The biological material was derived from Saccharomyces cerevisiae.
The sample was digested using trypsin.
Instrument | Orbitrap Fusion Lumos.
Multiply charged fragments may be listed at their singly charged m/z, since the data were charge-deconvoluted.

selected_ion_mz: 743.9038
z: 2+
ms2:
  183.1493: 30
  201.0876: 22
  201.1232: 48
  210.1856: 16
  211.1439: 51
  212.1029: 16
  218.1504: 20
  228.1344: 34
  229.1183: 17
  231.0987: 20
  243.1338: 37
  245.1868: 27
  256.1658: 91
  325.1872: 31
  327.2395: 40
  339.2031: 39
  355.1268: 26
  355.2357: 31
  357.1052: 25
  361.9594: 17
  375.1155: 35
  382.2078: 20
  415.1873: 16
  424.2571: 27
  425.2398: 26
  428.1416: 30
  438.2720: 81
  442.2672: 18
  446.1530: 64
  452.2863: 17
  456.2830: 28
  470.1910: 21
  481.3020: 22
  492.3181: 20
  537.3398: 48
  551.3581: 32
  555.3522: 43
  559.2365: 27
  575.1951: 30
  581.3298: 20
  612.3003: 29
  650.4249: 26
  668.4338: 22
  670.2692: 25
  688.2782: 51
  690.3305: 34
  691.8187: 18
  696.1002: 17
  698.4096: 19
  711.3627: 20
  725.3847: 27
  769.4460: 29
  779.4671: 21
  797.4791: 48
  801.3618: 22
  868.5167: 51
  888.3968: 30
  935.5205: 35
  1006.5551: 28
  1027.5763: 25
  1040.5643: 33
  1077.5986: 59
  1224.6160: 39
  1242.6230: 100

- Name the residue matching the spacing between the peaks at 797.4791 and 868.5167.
  The step is 71.0376; alanine (A) has residue mass 71.0371 and matches it.

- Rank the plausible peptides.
  * VGVVSILEAGDSDIL: confident, 99%

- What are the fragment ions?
  1242.6230 is b13, 256.1658 is b3, 868.5167 is b9, 537.3398 is b6-H2O, 797.4791 is b8, 555.3522 is b6, 327.2395 is a4, 1224.6160 is b13-H2O, 375.1155 is int(GDSD), 690.3305 is y7, 1040.5643 is b11, 355.2357 is b4, 424.2571 is b5-H2O, 245.1868 is y2, 650.4249 is b7-H2O, 668.4338 is b7, 801.3618 is y8-H2O, 779.4671 is b8-H2O, 442.2672 is b5

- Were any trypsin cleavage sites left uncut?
  Count: 0.

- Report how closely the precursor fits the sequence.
  The calculated m/z comes out at 743.9036, for an error of +0.3 ppm.